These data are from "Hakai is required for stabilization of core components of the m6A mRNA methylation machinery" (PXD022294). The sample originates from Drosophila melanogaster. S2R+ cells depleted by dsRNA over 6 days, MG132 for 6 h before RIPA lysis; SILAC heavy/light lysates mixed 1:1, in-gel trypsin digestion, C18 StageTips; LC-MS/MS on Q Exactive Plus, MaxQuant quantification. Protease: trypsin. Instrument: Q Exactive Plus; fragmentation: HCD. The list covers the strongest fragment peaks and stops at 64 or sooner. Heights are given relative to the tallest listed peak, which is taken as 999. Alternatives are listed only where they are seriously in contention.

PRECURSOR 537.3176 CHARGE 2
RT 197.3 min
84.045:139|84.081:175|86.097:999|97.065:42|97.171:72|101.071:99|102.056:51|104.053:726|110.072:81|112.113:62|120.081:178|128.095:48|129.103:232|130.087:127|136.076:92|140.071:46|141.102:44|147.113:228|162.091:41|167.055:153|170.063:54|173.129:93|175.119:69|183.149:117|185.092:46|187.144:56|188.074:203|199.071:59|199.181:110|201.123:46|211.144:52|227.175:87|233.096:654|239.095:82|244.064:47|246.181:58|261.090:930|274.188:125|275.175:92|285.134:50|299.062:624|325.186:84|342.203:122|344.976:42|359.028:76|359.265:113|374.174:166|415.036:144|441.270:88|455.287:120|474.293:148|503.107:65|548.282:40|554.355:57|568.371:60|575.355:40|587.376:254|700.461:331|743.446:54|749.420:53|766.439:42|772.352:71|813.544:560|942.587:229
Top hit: MELLIDLVK, 0.99
Calculated monoisotopic mass: 1072.6202 Da
Precursor mass error: +0.4 ppm
Share of listed intensity explained: 65%
Bond coverage: 8 of 8
Species: Drosophila melanogaster
Observed mass: 1072.621 Da
Order not shown by the fragments: none
Marked peaks: imm(L/I) = 86.097, b2 = 261.090, imm(M) = 104.053, a2 = 233.096, y7 = 813.544, y6 = 700.461, y5 = 587.376, y1-H2O = 129.103, y8 = 942.587, y1 = 147.113, imm(K-NH3) = 84.081, b3 = 374.174, y4 = 474.293, imm(E-H2O) = 84.045, y1-NH3 = 130.087, internal-LID = 342.203, internal-LLID = 455.287, y3 = 359.265, internal-LL-CO = 199.181, internal-IDLV = 441.270, internal-LL = 227.175, y2 = 246.181, imm(E) = 102.056